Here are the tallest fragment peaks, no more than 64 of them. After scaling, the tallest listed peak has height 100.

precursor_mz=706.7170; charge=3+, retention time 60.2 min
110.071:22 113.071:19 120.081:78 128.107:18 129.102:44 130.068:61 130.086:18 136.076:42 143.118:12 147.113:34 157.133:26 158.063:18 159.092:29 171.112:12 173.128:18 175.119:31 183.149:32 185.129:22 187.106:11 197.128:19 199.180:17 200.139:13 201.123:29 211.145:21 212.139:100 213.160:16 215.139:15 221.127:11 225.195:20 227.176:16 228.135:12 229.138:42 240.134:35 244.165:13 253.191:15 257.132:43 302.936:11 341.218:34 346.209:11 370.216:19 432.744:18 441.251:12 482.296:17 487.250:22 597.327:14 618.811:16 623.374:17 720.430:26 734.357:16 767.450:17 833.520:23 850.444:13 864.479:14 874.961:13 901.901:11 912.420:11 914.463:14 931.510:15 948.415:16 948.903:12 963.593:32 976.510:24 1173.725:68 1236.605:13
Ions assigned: 110.071 immonium H; 129.102 y(1)-18; 130.068 a(1); 130.086 y(1)-17; 147.113 y(1); 158.063 b(1); 229.138 a(2); 257.132 b(2); 346.209 y(3); 370.216 b(3); 441.251 b(4); 874.961 y(17)^2+; 931.510 y(18)^2+
Peptide: [+26.0157]-MVLAAAGGVEHQQLLDLAQK - 40%
Measured neutral mass: 2117.129 Da

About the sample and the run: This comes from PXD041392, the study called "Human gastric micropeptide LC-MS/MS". Sample from Homo sapiens. Sample conditions: extract: 3-10 kDa ultrafiltration fraction. Digested with trypsin. Instrument and fragmentation method: Orbitrap Fusion Lumos, HCD.